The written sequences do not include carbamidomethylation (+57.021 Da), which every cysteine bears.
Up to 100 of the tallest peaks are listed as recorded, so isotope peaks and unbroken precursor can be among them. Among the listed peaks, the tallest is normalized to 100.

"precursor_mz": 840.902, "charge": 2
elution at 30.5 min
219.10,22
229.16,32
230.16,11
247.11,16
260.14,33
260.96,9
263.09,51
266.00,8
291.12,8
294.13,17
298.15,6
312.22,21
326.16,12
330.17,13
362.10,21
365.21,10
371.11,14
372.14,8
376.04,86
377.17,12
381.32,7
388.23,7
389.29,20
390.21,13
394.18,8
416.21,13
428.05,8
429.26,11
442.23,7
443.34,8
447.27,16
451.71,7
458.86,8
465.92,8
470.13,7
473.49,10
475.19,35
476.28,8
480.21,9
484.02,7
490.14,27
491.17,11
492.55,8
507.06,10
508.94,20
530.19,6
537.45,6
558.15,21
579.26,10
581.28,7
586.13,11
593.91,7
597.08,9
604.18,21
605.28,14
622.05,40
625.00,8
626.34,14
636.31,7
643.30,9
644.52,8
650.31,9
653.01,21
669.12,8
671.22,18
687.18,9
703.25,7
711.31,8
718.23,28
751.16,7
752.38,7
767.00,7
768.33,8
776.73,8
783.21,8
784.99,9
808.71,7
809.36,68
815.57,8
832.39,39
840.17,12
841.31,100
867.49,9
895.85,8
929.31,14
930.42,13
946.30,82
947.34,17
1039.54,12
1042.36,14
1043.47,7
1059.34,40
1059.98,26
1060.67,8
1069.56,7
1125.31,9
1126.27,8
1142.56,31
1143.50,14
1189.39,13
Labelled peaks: 229.16 [b2], 260.14 [y2], 371.11 [y3-18], 376.04 [b3], 377.17 [b3 isotope], 389.29 [y3], 475.19 [b4], 476.28 [b4 isotope], 490.14 [y4], 491.17 [y4 isotope], 530.19 [y9^2+], 604.18 [y5 or b5-18], 622.05 [b5], 718.23 [y6], 832.39 [y7], 946.30 [y8], 947.34 [y8 isotope], 1059.34 [y9]
Candidates, best first:
1) IDM(+15.99)VM(+15.99)INNNNTELK (confidence 0.99)
Explained intensity: 34%
Measured neutral mass: 1679.789 Da

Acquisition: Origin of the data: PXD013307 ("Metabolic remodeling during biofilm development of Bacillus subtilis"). Sample species: Bacillus subtilis subsp. subtilis NCIB 3610 = ATCC 6051 = DSM 10. Experimental condition: strain: NCIB 3610; material: pellicle biofilm cells; time: 32 h. The digestion used trypsin. Fragmentation: HCD. Fragments were measured at unit resolution, so match them within 0.5 m/z.